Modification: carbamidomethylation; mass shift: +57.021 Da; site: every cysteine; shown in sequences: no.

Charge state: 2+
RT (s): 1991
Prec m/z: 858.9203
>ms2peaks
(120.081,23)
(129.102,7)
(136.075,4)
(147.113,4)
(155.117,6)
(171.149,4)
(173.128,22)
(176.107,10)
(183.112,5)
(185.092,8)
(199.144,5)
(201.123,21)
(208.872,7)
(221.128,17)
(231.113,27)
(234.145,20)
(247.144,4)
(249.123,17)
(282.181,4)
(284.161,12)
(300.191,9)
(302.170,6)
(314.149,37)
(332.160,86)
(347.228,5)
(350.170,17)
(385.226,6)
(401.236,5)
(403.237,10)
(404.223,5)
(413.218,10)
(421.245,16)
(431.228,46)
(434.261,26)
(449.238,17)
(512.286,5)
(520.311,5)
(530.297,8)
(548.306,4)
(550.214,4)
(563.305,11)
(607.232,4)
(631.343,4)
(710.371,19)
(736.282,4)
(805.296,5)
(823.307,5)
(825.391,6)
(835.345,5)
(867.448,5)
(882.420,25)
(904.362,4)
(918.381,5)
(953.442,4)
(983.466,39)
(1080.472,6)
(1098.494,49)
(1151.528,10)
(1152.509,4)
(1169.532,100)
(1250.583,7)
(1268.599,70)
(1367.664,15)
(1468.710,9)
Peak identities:
120.081 imm(F)
129.102 y1-H2O
147.113 y1
171.149 int VV-CO
173.128 int TV-CO
183.112 int TV-H2O
199.144 int VV
201.123 int TV
221.128 a2
231.113 b2-H2O
234.145 y2
249.123 b2
282.181 int TVV-H2O
284.161 int TTV-H2O
300.191 int TVV
302.170 int TTV
332.160 b3-H2O
347.228 y3
350.170 b3
401.236 int TTVV
421.245 a4
431.228 b4-H2O
434.261 y4
449.238 b4
520.311 a5
530.297 b5-H2O
548.306 b5
563.305 y5
710.371 y6
825.391 y7
882.420 y8
983.466 y9
1098.494 y10
1151.528 y11-H2O
1152.509 y11-NH3
1169.532 y11
1250.583 y12-H2O
1268.599 y12
1367.664 y13
1468.710 y14
Likeliest peptide: FTTVVADTGDFESISK
Certainty: 99%
Molecular formula: C76H117N17O28; Explained intensity: 83%; Stretches of unproven order: F1-T2

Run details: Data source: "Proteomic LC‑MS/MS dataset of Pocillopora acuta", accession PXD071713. The sample was taken from Pocillopora acuta. Sample conditions: material: whole larvae (pool of 10); time: stage 4 settler. Digestion enzyme: trypsin. Spectra were recorded on Q Exactive HF using HCD fragmentation.